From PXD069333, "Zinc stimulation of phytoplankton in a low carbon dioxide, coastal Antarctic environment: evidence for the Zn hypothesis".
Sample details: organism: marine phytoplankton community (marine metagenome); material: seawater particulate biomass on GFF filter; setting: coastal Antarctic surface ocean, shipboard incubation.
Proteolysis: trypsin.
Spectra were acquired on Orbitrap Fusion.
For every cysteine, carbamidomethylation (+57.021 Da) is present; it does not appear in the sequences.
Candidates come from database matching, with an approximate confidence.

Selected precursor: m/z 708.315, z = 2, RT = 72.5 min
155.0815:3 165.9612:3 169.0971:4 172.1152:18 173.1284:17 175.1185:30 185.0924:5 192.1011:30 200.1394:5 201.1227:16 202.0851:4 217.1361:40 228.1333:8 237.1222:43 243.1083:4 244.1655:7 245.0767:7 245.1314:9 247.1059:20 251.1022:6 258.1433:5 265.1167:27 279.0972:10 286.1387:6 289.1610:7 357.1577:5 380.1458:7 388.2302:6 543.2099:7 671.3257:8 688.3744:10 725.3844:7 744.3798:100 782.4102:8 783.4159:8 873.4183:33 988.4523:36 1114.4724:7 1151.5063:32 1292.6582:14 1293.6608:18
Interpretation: YTYDEPMQVNR [99%]
Mods: none | Chemical formula: C61H90N16O21S | Matched intensity: 61%
Assignments:
y1+: 175.1185
int QV-CO: 200.1394
int QV: 228.1333
a2+: 237.1222
int DE: 245.0767
b2-H2O+: 247.1059
int YD-CO: 251.1022
b2+: 265.1167
int YD: 279.0972
y2+: 289.1610
int PMQ: 357.1577
int TYD: 380.1458
y3+: 388.2302
b4+: 543.2099
y6+: 744.3798
y7+: 873.4183
y8+: 988.4523
y9+: 1151.5063